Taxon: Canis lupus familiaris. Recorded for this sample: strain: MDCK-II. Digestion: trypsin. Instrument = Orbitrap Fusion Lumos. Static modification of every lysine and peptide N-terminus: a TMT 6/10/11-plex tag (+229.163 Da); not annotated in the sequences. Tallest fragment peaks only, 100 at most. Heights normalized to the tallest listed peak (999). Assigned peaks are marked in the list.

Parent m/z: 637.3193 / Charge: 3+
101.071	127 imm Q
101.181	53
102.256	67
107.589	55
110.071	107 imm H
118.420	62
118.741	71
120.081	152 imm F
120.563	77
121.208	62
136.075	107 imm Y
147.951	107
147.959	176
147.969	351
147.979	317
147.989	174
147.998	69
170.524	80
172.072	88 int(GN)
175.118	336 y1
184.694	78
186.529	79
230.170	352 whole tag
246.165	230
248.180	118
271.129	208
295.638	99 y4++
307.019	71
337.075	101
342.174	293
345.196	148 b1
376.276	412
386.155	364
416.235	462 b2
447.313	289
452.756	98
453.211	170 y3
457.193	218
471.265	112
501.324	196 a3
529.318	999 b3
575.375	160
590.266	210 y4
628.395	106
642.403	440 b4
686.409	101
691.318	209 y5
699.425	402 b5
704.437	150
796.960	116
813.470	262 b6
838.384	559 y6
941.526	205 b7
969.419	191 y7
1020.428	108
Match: DAILGNQMFTHYDR
Estimated probability: 99%
Precursor error: +0.3 ppm
Share of listed intensity explained: 53%
Bond coverage: 12 of 13
Observed mass: 1908.936 Da